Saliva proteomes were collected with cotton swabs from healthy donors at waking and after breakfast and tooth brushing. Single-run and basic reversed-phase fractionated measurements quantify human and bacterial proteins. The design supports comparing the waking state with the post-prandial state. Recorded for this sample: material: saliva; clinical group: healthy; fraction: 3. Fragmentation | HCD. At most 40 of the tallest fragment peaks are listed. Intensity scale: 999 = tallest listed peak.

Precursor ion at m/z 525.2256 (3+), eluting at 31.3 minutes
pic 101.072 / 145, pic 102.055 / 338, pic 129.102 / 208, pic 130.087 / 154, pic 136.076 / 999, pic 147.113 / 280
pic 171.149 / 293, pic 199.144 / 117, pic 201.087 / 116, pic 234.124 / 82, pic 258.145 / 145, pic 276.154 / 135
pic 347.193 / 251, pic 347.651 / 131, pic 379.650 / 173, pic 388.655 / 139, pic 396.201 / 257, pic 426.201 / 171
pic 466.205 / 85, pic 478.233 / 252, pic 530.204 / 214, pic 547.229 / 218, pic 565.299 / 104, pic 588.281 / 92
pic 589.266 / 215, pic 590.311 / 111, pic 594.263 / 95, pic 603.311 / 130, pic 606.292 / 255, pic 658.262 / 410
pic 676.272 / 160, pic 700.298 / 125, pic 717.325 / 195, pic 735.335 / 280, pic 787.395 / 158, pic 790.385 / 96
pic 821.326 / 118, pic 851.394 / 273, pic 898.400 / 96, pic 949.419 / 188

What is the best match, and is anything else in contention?
- EM[Oxidation]RDQYEQMAEK, very high, 99%

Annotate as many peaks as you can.
101.072 [imm. Q], 102.055 [a1+], 129.102 [y1-H2O+], 130.087 [y1-NH3+], 136.076 [imm. Y], 147.113 [y1+], 201.087 [internal AE], 258.145 [y2-H2O+], 276.154 [y2+], 347.193 [y3+], 478.233 [y4+], 530.204 [b4-H2O+], 547.229 [internal M[Oxidation]RDQ], 588.281 [y5-H2O+], 589.266 [y5-NH3+], 606.292 [y5+], 658.262 [b5-H2O+], 676.272 [b5+], 717.325 [y6-H2O+], 735.335 [y6+], 821.326 [b6-H2O+], 898.400 [y7+]

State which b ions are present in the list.
b5.

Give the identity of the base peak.
Peak at m/z 136.076, assigned imm. Y: the immonium ion of tyrosine.

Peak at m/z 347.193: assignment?
For m/z 347.193, the assignment is y3+: the last 3 residues (AEK), charge 1+.